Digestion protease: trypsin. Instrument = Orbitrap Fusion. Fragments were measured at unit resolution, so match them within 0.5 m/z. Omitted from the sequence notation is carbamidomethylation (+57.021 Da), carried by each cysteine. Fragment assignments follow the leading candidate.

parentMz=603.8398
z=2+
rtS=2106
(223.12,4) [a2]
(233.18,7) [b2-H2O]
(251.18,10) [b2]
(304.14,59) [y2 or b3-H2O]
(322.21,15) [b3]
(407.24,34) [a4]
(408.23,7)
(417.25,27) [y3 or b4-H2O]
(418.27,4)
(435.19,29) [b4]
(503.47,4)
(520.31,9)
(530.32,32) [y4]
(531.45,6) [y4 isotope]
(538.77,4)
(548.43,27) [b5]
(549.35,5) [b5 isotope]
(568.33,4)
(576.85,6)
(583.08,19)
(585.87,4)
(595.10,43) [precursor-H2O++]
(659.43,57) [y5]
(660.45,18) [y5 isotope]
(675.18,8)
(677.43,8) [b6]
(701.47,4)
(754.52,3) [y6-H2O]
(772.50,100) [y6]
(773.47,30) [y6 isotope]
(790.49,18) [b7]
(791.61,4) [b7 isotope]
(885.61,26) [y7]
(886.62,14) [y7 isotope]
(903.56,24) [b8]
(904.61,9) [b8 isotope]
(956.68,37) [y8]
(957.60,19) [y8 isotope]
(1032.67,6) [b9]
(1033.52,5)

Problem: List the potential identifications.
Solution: YSAILELLER
ID confidence: 0.95
Alternative assignments: YSALLELLER (0.05)
The I/L forms fit the peaks equally well.